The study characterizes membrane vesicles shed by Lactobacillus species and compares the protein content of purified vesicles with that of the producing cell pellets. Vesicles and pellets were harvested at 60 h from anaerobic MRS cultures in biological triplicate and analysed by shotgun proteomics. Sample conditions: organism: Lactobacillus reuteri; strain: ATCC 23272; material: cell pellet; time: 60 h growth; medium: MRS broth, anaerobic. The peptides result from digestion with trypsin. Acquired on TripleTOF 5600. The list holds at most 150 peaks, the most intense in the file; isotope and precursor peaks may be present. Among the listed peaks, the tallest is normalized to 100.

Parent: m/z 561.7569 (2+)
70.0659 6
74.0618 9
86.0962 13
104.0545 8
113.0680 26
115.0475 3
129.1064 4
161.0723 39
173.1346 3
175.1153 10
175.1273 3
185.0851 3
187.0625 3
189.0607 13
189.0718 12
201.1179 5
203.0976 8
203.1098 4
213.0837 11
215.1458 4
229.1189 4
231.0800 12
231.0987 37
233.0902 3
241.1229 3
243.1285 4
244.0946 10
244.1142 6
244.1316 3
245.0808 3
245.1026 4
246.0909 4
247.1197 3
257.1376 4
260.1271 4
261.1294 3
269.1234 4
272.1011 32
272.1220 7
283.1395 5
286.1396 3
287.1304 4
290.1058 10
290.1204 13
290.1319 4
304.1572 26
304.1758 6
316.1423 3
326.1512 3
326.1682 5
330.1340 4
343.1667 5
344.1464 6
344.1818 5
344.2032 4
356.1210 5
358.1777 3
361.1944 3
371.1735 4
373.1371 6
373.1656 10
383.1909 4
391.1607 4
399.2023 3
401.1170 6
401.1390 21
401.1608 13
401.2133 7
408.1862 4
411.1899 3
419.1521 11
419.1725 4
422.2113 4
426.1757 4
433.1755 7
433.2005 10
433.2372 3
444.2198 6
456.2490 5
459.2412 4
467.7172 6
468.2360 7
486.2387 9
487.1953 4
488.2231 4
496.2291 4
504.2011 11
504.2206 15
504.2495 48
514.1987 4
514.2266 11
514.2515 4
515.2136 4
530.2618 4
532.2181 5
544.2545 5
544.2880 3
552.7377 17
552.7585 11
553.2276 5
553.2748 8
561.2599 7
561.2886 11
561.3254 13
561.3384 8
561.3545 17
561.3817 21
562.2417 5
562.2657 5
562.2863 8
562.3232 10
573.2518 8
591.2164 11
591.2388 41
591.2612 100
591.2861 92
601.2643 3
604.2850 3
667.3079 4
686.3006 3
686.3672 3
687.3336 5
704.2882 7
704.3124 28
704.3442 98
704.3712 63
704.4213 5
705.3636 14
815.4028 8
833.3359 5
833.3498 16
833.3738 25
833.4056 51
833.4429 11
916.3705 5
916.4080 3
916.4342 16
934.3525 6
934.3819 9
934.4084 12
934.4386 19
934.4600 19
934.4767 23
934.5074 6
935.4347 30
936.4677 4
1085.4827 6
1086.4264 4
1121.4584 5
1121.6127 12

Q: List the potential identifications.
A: GMTELSAEER
P(correct): 99%

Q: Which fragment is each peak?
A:
591.26 → y5
704.34 → y6
833.41 → y7
504.25 → y4
161.07 → a2
231.10 → int TE
272.10 → b3-H2O
304.16 → y2
401.14 → b4-H2O
934.44 → y8
916.43 → y8-H2O
290.12 → b3
86.10 → Imm-L/I
189.07 → b2
213.08 → int TE-H2O
552.76 → p-H2O²⁺
514.23 → b5-H2O
419.15 → b4
433.20 → y3
175.12 → y1
486.24 → y4-H2O
74.06 → Imm-T
203.10 → int TE-CO
815.40 → y7-H2O
573.25 → y5-H2O
104.05 → Imm-M
467.72 → y8²⁺
553.23 → p-NH3²⁺
687.33 → y6-NH3
344.18 → y6-NH3²⁺
201.12 → int LS
532.22 → b5
408.19 → y7-H2O²⁺
287.13 → y2-NH3
243.13 → int EL
487.20 → y4-NH3
391.16 → a4
233.09 → int MT
286.14 → y2-H2O
601.26 → b6-H2O